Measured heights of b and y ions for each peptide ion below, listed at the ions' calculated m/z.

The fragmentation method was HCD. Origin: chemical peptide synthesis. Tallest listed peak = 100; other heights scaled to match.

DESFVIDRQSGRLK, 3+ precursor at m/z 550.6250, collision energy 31
147.113 : 1 [y1]
245.077 : 35 [b2]
332.109 : 9 [b3]
422.759 : 10 [y7++]
479.177 : 1 [b4]
480.273 : 10 [y8++]
536.815 : 38 [y9++]
560.352 : 1 [y5]
586.349 : 51 [y10++]
659.883 : 36 [y11++]
688.410 : 1 [y6]
703.399 : 100 [y12++]

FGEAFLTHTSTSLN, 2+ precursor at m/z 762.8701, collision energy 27
133.061 : 59 [y1]
205.097 : 72 [b2]
246.145 : 36 [y2]
333.177 : 15 [y3]
334.140 : 100 [b3]
405.177 : 84 [b4]
434.225 : 6 [y4]
502.745 : 3 [b9++]
521.257 : 3 [y5]
546.261 : 10 [b10++]
552.245 : 29 [b5]
596.785 : 9 [b11++]
622.304 : 68 [y6]
640.301 : 22 [b12++]
665.329 : 26 [b6]
696.843 : 7 [b13++]
759.363 : 29 [y7]
766.377 : 5 [b7]
860.411 : 44 [y8]
903.436 : 13 [b8]
973.495 : 49 [y9]
1004.484 : 18 [b9]
1091.516 : 21 [b10]
1120.563 : 50 [y10]
1191.600 : 34 [y11]
1192.563 : 30 [b11]
1279.595 : 35 [b12]
1320.643 : 5 [y12]
1377.664 : 7 [y13]
1392.679 : 8 [b13]

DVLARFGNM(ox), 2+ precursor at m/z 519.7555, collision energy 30
166.053 : 15 [y1]
215.103 : 62 [b2]
280.096 : 6 [y2]
328.187 : 12 [b3]
412.708 : 20 [y7++]
484.186 : 9 [y4]
555.325 : 14 [b5]
640.287 : 17 [y5]
711.324 : 69 [y6]
759.415 : 6 [b7]
824.408 : 100 [y7]
873.458 : 7 [b8]

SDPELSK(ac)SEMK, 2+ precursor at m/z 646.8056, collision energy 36
147.113 : 24 [y1]
203.066 : 14 [b2]
278.153 : 30 [y2]
300.119 : 4 [b3]
407.196 : 9 [y3]
429.162 : 7 [b4]
494.228 : 38 [y4]
542.246 : 3 [b5]
545.776 : 38 [y9++]
664.333 : 25 [y5]
751.365 : 87 [y6]
864.450 : 100 [y7]
993.492 : 61 [y8]
1090.545 : 22 [y9]

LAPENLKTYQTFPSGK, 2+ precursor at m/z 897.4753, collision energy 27
147.113 : 1 [y1]
185.128 : 2 [b2]
204.134 : 4 [y2]
291.166 : 2 [y3]
388.219 : 41 [y4]
525.267 : 2 [b5]
535.287 : 6 [y5]
636.335 : 4 [y6]
638.351 : 3 [b6]
692.367 : 4 [y12++]
764.394 : 2 [y7]
766.446 : 1 [b7]
805.415 : 100 [y14++]
840.933 : 11 [y15++]
867.493 : 1 [b8]
927.457 : 5 [y8]
1028.505 : 11 [y9]
1156.600 : 10 [y10]
1158.615 : 2 [b10]
1259.663 : 2 [b11]
1269.684 : 3 [y11]
1383.727 : 3 [y12]
1406.731 : 6 [b12]
1512.769 : 1 [y13]
1609.822 : 3 [y14]

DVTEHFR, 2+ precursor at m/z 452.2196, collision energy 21
175.119 : 7 [y1]
215.103 : 43 [b2]
294.648 : 3 [y4++]
316.150 : 10 [b3]
322.187 : 14 [y2]
345.172 : 100 [y5++]
394.706 : 28 [y6++]
445.193 : 2 [b4]
459.246 : 30 [y3]
582.252 : 6 [b5]
588.289 : 26 [y4]
689.337 : 98 [y5]
729.320 : 3 [b6]

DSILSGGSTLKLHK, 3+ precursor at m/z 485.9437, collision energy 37
147.113 : 98 [y1]
203.066 : 41 [b2]
284.172 : 37 [y2]
316.150 : 16 [b3]
370.245 : 3 [y6++]
397.256 : 29 [y3]
413.761 : 13 [y7++]
429.234 : 3 [b4]
442.272 : 17 [y8++]
470.782 : 40 [y9++]
514.298 : 100 [y10++]
525.351 : 31 [y4]
570.840 : 30 [y11++]
638.435 : 26 [y5]
739.482 : 22 [y6]
826.515 : 14 [y7]
883.536 : 16 [y8]
940.557 : 42 [y9]
1027.589 : 49 [y10]

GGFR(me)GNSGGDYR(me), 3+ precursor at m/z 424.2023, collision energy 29
115.050 : 8 [b2]
189.135 : 14 [y1]
234.116 : 3 [y3++]
262.627 : 4 [y4++]
291.138 : 1 [y5++]
345.670 : 3 [b7++]
352.198 : 100 [y2]
432.235 : 5 [b4]
467.225 : 21 [y3]
489.257 : 11 [b5]
505.244 : 5 [y9++]
524.246 : 33 [y4]
578.778 : 11 [y10++]
581.268 : 37 [y5]
603.300 : 21 [b6]
607.289 : 3 [y11++]
668.300 : 10 [y6]
690.332 : 3 [b7]
747.353 : 1 [b8]

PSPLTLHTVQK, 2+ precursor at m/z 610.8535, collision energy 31
147.113 : 25 [y1]
185.092 : 31 [b2]
275.171 : 10 [y2]
282.145 : 2 [b3]
374.240 : 4 [y3]
395.229 : 5 [b4]
413.743 : 4 [y7++]
470.285 : 7 [y8++]
473.771 : 1 [b9++]
475.287 : 12 [y4]
496.277 : 4 [b5]
518.811 : 100 [y9++]
562.327 : 32 [y10++]
612.346 : 25 [y5]
725.430 : 19 [y6]
826.478 : 43 [y7]
939.562 : 16 [y8]
946.536 : 2 [b9]
1036.615 : 28 [y9]
1074.594 : 2 [b10]
1123.647 : 6 [y10]

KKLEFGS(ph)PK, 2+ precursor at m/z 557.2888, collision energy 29
147.113 : 17 [y1]
244.166 : 71 [y2]
257.197 : 32 [b2]
370.281 : 11 [b3]
468.185 : 9 [y4]
493.241 : 42 [y8++]
615.254 : 24 [y5]
744.296 : 20 [y6]
857.380 : 100 [y7]
870.412 : 14 [b7]
967.465 : 7 [b8]
985.475 : 40 [y8]